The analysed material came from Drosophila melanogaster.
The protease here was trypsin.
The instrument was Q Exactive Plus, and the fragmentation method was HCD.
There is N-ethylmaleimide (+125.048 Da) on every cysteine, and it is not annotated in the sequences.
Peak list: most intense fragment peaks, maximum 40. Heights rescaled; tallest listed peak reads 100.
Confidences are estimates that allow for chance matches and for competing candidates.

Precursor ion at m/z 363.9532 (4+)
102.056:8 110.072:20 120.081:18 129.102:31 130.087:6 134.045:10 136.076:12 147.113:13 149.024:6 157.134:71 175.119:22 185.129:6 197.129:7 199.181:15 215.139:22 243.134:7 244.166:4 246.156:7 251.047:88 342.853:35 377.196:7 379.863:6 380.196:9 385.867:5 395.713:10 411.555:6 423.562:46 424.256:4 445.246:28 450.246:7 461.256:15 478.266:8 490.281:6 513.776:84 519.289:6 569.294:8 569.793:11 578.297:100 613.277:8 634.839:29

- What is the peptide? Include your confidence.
  AIIEHVRDGSTVR
Chance of being right: 99%
Alternatives: none in contention

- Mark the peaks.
  102.056: immonium E, 110.072: immonium H, 157.134: a2, 175.119: y1, 185.129: b2, 215.139: internal IE-CO, 243.134: internal IE, 342.853: y9³⁺, 385.867: y10³⁺, 395.713: y7²⁺, 423.562: y11³⁺, 445.246: y8²⁺, 461.256: y12³⁺, 513.776: y9²⁺, 519.289: y5, 569.294: y10-H2O²⁺, 578.297: y10²⁺, 634.839: y11²⁺

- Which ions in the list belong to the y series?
  y1, y5, y7, y8, y9, y10, y11 and y12.

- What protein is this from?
  Staphylococcal nuclease domain-containing protein 1 (Tudor-SN, Q9W0S7), residues 199 to 211.

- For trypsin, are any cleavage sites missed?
  Number missed: 1, directly after R7.

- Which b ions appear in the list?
  b2.